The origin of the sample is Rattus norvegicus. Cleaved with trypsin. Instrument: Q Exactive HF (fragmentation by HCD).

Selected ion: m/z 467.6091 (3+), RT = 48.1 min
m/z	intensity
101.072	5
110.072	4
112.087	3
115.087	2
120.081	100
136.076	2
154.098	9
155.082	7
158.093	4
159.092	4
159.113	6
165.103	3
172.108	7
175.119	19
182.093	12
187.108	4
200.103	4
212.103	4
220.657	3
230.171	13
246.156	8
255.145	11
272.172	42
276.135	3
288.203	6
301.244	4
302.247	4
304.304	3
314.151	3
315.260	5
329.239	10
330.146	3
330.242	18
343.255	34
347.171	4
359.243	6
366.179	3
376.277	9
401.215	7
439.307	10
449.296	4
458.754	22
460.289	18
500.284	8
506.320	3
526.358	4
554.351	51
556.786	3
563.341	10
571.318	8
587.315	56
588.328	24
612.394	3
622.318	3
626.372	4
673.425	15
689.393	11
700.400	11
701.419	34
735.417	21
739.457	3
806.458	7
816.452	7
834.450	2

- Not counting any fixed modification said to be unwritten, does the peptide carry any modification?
  Yes. The peptide carries the following: a TMT 6/10/11-plex tag on the N-terminus.

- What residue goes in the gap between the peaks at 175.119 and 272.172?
  Delta = 97.053; match: proline (P) (residue mass 97.053).

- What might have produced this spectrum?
  [TMT6plex]-LPNFLSVEPR
Chance of being right: 99%
Competing matches: nothing close

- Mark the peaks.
  112.09 imm. R-17; 120.08 imm. F; 158.09 y1-17; 159.11 int. SV-28; 175.12 y1; 187.11 int. SV; 212.10 int. PN; 230.17 tag ion; 255.15 y2-17; 272.17 y2; 315.26 a1; 343.26 b1; 401.22 y3; 500.28 y4; 526.36 a3; 554.35 b3; 587.32 y5; 673.43 a4; 700.40 y6; 701.42 b4

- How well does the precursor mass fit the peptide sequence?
  Taking 467.6082 as the calculated m/z, the error equals +2.0 ppm.

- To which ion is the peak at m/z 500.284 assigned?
  Peak m/z 500.284 -> y4: the last 4 residues (VEPR), charge 1+.

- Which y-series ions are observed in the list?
  y1, y2, y3, y4, y5 and y6.